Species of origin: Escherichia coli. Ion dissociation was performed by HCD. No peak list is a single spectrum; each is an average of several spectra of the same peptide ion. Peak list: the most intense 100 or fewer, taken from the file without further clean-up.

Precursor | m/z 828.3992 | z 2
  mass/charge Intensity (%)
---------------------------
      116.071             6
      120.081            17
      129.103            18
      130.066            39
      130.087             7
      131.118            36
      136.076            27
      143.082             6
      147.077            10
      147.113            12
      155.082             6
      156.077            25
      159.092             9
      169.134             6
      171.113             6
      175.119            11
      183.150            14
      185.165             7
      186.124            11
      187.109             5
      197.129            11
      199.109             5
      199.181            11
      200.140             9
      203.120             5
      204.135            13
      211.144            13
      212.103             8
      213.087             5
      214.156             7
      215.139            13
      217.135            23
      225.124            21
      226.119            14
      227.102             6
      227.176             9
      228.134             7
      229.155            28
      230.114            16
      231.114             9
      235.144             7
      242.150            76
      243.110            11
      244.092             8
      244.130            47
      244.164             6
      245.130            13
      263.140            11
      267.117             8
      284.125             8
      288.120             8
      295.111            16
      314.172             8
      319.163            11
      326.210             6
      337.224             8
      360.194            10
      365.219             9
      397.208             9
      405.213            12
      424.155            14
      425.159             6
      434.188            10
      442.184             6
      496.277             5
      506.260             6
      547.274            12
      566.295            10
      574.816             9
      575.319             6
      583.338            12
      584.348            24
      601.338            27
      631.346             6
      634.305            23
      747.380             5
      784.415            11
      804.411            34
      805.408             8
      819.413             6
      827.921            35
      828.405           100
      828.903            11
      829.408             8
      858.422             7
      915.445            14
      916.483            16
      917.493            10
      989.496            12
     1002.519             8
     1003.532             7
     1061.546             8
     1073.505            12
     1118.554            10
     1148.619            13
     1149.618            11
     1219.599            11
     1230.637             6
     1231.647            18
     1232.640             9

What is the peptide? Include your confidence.
LQY[+31.9898]TWQGLSLDDGK (0.99)

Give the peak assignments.
ion	m/z
y(1)-H2O+	129.10
y(1)-NH3+	130.09
imm(Y)	136.08
y(1)+	147.11
imm(W)	159.09
y(2)-H2O+	186.12
y(2)-NH3+	187.11
y(2)+	204.14
a(2)+	214.16
b(2)-NH3+	225.12
b(2)+	242.15
y(3)+	319.16
y(4)+	434.19
y(5)+	547.27
y(6)+	634.31
y(7)+	747.38
y(8)+	804.41
y(8)+ isotope	805.41
prec++	828.41
prec++ isotope	828.90
prec++ 2nd isotope	829.41
y(9)-NH3+	915.45
y(10)+	1118.55
y(11)+	1219.60